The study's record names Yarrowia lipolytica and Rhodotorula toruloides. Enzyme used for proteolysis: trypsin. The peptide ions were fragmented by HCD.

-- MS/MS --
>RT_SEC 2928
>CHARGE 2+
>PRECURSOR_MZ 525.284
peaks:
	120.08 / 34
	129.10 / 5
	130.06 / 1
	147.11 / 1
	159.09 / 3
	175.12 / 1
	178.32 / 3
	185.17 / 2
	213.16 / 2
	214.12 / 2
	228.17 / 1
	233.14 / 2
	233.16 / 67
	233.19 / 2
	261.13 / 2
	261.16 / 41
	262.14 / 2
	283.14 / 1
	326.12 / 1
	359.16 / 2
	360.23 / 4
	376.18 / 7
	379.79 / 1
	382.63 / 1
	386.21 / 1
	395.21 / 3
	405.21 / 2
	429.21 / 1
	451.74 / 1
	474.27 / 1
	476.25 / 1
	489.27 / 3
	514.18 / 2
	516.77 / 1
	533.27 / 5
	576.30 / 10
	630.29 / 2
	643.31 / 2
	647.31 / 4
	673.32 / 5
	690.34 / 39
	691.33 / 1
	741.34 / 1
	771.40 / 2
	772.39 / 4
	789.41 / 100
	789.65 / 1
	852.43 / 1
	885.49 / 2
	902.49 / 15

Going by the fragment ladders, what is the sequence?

The precursor ion at m/z 525.284 carries charge 2+, so its neutral mass is 1048.553 Da.

y ladder as read from the C-terminus, with water plus a proton (19.018) as the base:
y1 147.11: +128.09 = K
y2 262.14: +115.03 = D
y3 376.18: +114.04 = N
y4 489.27: +113.09 = L/I
y5 576.30: +87.03 = S
y6 690.34: +114.04 = N
y7 789.41: +99.07 = V
y8 902.49: +113.08 = L/I
Subtract the last y ion from the whole peptide (MH+): 147.07 = F

Start at 1.007 (a proton) and follow the b series from the N-terminus:
b2 261.16: +260.15 = a gap (could be F + L/I, in either order)
b3 360.23: +99.07 = V
b4 474.27: +114.04 = N

FLVNSLNDK is the matched peptide, and its calculated mass is 1048.555 Da. These steps cannot tell L from I.

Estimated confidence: confident
Annotation:
147.11 → y1
262.14 → y2
376.18 → y3
489.27 → y4
576.30 → y5
690.34 → y6
789.41 → y7
395.21 → y7++
902.49 → y8
451.74 → y8++
261.16 → b2
360.23 → b3
474.27 → b4
129.10 → y1-H2O
359.16 → y3-NH3
673.32 → y6-NH3
772.39 → y7-NH3
771.40 → b7-NH3
233.16 → a2
516.77 → precursor-NH3++
185.17 → LV-CO internal
213.16 → LV internal
214.12 → VN internal
429.21 → NSLN internal
120.08 → Imm-F
Likely interfering peptide: KVPC[+125.0477]MGWNGATER (3+), giving y1 175.12, b2 228.17, y3 405.21, y5 533.27, y6 647.31, b6 741.34